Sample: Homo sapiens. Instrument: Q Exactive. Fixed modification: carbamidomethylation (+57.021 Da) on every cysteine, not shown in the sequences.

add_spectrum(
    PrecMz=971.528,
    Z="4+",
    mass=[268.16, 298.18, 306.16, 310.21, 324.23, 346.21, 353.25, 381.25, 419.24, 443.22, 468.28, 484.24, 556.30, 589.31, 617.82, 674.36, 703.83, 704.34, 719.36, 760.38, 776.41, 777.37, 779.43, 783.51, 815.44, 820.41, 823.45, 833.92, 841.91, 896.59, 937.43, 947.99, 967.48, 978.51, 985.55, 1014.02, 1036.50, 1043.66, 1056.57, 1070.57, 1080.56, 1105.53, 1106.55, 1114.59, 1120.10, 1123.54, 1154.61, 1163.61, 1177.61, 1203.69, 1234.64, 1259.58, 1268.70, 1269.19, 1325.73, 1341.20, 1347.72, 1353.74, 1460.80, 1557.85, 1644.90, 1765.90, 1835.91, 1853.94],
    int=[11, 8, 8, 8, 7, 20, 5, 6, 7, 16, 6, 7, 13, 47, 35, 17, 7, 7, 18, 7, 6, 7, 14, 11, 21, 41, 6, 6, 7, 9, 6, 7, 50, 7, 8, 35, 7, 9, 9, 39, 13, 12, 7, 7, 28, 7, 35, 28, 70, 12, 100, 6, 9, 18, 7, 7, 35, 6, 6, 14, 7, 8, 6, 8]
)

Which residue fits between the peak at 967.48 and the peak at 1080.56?
The spacing comes out at 113.08. That corresponds to leucine or isoleucine (L/I), residue mass 113.08.

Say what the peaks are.
y2 +MR: 306.16
y3 +H: 443.22
y4 +L: 556.30
y5 +Y: 719.36
y6 +T: 820.41
y7 +F: 967.48
y7^2: 484.24
y8 +L: 1080.56
y9 +P: 1177.61
y9^2: 589.31
y10 +G: 1234.64
y10^2: 617.82
y11 +L: 1347.72
y11^2: 674.36
y12 +I: 1460.80
y13 +P: 1557.85
y13^2: 779.43
y14 +S: 1644.90
b3 +VFV: 346.21
b7: 783.51
b8 +L: 896.59
b9 +F: 1043.66
b10 +C: 1203.69
b16^2: 978.51
b17^2 +A: 1014.02
b18^2 +L: 1070.57
b19^2 +V: 1120.10
b20^2 +S: 1163.61
b24^2: 1353.74
b14-H2O^2: 823.45
b20-H2O^2: 1154.61
int(LGP): 268.16
int(SPI): 298.18
int(PLV): 310.21
int(PIL): 324.23
int(PILG): 381.25

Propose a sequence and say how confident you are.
{"VFVKPLVLFCPPEHYEALVSPILGPLFTYLHMR": 0.99}

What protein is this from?
Exportin-5 (XPO5, Q9HAV4), residues 894 to 926.